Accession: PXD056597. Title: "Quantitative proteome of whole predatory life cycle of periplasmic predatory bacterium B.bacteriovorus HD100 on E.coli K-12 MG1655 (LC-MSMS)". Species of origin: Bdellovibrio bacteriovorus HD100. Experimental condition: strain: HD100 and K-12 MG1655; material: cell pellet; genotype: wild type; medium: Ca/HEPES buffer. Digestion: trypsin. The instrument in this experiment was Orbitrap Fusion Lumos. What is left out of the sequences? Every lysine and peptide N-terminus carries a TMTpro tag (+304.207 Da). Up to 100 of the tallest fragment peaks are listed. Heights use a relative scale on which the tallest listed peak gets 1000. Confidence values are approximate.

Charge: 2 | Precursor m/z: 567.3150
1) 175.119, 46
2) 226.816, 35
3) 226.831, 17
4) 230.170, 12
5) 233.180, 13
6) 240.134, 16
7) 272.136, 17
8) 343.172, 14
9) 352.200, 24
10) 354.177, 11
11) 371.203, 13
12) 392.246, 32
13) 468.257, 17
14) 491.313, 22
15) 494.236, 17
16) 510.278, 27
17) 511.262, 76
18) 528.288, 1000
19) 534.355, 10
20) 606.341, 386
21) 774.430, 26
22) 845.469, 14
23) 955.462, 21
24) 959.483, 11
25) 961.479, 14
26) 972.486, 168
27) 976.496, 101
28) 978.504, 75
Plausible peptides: {"SVDPAANR": "99%"}
Mass error: -0.6 ppm
Explained intensity: 74%
Observed mass: 1132.615 Da
Order taken from the database: P4-A5
Assignments:
175.119 → y1
240.134 → int PAA
272.136 → y2-NH3
343.172 → y3-NH3
354.177 → int PAAN
392.246 → b1
491.313 → b2
511.262 → y5-NH3
528.288 → y5
606.341 → b3
774.430 → b5
845.469 → b6